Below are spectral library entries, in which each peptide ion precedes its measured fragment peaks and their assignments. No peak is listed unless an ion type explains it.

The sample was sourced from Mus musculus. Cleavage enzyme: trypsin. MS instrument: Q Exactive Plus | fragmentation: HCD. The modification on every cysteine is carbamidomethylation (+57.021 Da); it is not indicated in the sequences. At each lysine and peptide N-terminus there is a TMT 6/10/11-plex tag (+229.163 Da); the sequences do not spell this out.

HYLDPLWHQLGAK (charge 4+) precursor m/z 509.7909
101.071 7 imm(Q)
110.071 58 imm(H)
136.075 100 imm(Y)
159.091 25 imm(W)
183.149 13 PL-CO internal
211.143 8 PL internal
230.169 56 cleaved tag
265.649 10 b2(2+)
266.124 12 HQ internal
296.149 6 WH-CO internal
324.144 17 WH internal
326.169 7 LDP internal
339.233 17 a1
367.228 98 b1
376.274 42 y1
379.703 27 b4(2+)
397.223 4 PLW internal
441.770 12 y6(2+)
447.311 11 y2
452.202 4 WHQ internal
502.296 9 a2
504.332 48 y3
526.296 7 y7-NH3(2+)
530.291 37 b2
617.416 35 y4
639.878 7 y9(2+)
640.379 8 y9(2+) 13C
643.374 6 b3
662.338 4 PLWHQ internal
728.448 8 y5-NH3
745.473 14 y5
758.400 19 b4
882.533 7 y6
Confidence: 99%

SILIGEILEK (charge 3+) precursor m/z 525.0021
102.055 18 imm(E)
159.076 3 GE-CO internal
171.112 4 IG internal
187.071 20 GE internal
199.180 8 IL-CO internal
215.138 9 EI-CO internal
227.175 4 IL internal
230.169 38 cleaved tag
243.133 7 EI internal
244.156 4 y2-H2O(2+)
289.206 3 a1
300.154 6 IGE internal
309.703 2 y3(2+)
317.201 18 b1
357.240 3 y4-H2O(2+)
359.248 1 y1-NH3
376.274 76 y1
402.290 9 a2
412.274 3 b2-H2O
430.285 36 b2
487.306 12 y2-H2O
505.316 100 y2
515.373 9 a3
543.368 83 b3
600.390 3 y3-H2O
618.400 59 y3
628.457 4 a4
656.452 34 b4
713.473 42 b5
731.483 8 y4
814.520 17 a6
842.514 82 b6
917.544 3 y6
927.601 2 a7
955.598 9 b7
Confidence: 99%

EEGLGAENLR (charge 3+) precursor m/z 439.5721
102.055 11 imm(E)
112.087 11 imm(R-NH3)
158.092 16 y1-NH3
175.119 58 y1
230.170 97 cleaved tag
288.202 14 y2
359.212 26 b1
402.246 18 y3
460.258 10 a2
488.255 32 b2
513.277 11 y4-H2O
527.264 9 b3-H2O
531.288 34 y4
545.277 100 b3
602.324 12 y5
630.369 15 a4
658.357 8 b4
659.346 49 y6
715.378 14 b5
Confidence: 99%